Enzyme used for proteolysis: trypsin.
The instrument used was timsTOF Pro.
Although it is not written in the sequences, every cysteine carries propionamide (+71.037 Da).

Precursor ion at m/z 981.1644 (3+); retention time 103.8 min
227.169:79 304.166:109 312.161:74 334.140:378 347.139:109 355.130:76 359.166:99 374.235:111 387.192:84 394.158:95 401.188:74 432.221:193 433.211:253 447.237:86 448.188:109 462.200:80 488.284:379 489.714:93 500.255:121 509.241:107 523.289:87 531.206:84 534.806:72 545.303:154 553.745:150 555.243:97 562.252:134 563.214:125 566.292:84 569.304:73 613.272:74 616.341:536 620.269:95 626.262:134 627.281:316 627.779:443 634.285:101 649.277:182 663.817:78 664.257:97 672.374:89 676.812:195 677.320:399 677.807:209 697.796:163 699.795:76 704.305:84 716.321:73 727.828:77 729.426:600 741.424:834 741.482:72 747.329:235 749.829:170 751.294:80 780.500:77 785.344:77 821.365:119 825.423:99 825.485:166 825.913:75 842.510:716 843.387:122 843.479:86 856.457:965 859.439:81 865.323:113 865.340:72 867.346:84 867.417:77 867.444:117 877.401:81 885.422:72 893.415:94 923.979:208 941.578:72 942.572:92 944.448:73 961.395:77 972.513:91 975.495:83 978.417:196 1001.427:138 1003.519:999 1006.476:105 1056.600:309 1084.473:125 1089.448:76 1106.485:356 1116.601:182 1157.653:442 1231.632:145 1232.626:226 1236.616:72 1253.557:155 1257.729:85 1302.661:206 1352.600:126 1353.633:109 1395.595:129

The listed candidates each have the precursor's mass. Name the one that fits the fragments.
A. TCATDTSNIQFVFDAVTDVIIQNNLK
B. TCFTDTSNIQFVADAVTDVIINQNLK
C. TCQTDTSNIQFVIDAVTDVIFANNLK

(A)
The b and y ion matches total 18 for A, 7 for B and 2 for C.

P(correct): 0.99
Assignments:
374.235,y3
488.284,y4
616.341,y5
729.426,y6
842.510,y7
941.578,y8
1056.600,y9
1157.653,y10
347.139,b3
448.188,b4
563.214,b5
664.257,b6
751.294,b7
865.340,b8
978.417,b9
1106.485,b10
1253.557,b11
1352.600,b12
825.485,y7-NH3
961.395,b9-NH3
1089.448,b10-NH3
975.495,precursor-NH3^3
334.140,internal FDA
433.211,internal VFDA
509.241,internal FVFD